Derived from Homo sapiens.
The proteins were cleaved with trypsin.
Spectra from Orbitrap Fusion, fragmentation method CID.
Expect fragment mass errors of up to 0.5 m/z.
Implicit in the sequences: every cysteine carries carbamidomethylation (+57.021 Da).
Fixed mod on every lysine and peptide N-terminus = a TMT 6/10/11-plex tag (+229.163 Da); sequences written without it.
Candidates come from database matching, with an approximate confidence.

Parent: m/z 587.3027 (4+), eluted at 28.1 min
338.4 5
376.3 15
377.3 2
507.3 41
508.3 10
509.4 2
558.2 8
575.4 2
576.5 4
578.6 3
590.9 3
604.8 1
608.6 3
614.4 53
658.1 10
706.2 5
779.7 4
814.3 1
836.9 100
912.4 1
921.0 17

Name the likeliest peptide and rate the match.
EMETLEDHPVFNPAMK (confidence 0.99)

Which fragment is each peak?
b12^2 (836.9); y2 (507.3); y1 (376.3); y2+i (508.3); y4^2 (338.4); b10^2 (706.2); b11^2 (779.7); y1+i (377.3)